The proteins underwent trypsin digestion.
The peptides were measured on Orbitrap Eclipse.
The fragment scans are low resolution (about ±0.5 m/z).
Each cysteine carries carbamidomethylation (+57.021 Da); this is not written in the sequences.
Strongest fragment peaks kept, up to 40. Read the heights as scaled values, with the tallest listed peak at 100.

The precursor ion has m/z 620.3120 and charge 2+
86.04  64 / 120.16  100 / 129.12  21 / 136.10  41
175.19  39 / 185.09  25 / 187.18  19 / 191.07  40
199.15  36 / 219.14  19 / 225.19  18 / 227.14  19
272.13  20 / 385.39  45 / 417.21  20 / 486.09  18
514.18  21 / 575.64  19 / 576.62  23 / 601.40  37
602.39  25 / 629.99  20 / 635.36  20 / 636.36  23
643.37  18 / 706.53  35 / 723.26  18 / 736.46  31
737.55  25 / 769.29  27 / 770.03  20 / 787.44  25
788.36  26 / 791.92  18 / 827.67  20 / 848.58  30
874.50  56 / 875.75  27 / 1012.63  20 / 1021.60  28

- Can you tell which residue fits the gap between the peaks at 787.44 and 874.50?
  The match is serine (S): gap 87.06, residue mass 87.03.

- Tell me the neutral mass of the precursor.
  Neutral mass: 1238.609 Da; formula: (m/z − 1.00728) × 2.

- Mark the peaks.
  86.04 = L/I immonium, 120.16 = F immonium, 175.19 = y1, 191.07 = a2, 219.14 = b2, 385.39 = y3, 601.40 = y5, 787.44 = y6, 874.50 = y7, 1021.60 = y8

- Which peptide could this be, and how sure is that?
  AFFSWSEPLR [firm, 99%]

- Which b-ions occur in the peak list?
  b2.

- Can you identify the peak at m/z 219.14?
  The annotation at m/z 219.14 is b2, which stands for the first 2 residues (AF), charge 1+.

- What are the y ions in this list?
  y1, y3, y5, y6, y7 and y8.

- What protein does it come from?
  SAC1 phosphoinositide phosphatase, putative (TGME49_316230, S8EX57), residues 604 to 613.